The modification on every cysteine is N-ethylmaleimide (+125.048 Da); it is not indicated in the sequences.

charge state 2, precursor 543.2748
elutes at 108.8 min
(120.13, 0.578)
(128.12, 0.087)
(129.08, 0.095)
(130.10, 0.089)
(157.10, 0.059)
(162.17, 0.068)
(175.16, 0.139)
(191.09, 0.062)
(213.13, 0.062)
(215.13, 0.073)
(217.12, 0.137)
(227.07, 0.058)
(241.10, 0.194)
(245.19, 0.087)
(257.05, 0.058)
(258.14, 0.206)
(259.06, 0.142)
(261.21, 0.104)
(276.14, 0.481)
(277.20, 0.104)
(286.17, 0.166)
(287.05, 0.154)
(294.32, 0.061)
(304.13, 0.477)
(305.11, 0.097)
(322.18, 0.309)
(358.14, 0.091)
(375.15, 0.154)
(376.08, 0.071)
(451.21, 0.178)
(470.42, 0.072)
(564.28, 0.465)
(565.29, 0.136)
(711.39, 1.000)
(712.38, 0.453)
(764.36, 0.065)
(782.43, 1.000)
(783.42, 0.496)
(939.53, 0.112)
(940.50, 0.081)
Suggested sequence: (+42.01)-NFAFLEFR (0.60) / anything else (0.40)
Measured neutral mass: 1084.535 Da
Annotated peaks:
  120.13 imm F
  129.08 a_1
  175.16 y_1
  276.14 a_2
  286.17 b_2-H2O
  304.13 b_2
  322.18 y_2
  358.14 b_3-NH3
  375.15 b_3
  451.21 y_3
  564.28 y_4
  565.29 y_4 13C
  711.39 y_5
  712.38 y_5 13C
  782.43 y_6
  783.42 y_6 13C

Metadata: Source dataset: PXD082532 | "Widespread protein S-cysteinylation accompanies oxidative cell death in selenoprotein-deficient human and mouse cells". Species listed for the study: Homo sapiens and Mus musculus. The sample: extract: in-gel tryptic digest. Digested with trypsin. Data were collected with HCD fragmentation on Orbitrap Fusion Lumos. Fragment tolerance: 0.5 m/z.